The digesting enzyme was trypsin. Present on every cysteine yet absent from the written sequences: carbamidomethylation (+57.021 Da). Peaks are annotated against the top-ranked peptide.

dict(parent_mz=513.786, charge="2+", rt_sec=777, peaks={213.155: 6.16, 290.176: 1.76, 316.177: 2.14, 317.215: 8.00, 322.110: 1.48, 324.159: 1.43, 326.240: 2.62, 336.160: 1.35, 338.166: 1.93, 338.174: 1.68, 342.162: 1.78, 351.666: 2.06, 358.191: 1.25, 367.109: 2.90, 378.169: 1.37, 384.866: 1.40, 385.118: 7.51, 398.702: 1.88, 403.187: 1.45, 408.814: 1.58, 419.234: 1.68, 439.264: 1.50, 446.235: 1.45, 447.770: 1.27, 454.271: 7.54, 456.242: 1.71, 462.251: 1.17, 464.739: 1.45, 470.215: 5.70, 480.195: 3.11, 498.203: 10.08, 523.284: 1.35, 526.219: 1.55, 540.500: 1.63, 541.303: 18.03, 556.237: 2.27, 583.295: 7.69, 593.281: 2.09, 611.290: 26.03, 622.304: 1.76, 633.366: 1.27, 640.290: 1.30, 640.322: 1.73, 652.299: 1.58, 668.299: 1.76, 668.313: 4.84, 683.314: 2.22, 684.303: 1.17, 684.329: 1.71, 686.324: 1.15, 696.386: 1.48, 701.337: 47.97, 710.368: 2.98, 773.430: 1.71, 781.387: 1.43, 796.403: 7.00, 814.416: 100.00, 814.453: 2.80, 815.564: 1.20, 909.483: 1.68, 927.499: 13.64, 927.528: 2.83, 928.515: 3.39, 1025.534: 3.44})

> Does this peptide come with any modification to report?
Nope.

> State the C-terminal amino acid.
Lysine, i.e. K.

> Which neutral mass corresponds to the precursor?
Result 1025.557 Da; calc: (m/z − 1.00728) × 2.

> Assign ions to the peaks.
- 317.215: y3 +LGK
- 454.271: y4 +H
- 541.303: y5 +S
- 701.337: y6 +C
- 814.416: y7 +L
- 927.499: y8 +I
- 213.155: b2 +VI
- 326.240: b3 +L
- 683.314: y6-H2O
- 684.303: y6-NH3
- 342.162: y6-H2O++
- 796.403: y7-H2O
- 398.702: y7-H2O++
- 909.483: y8-H2O

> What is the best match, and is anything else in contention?
VILCSHLGK
Est. probability: 99%

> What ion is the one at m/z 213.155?
The signal at m/z 213.155 corresponds to b2, namely the first 2 residues (VI), charge 1+.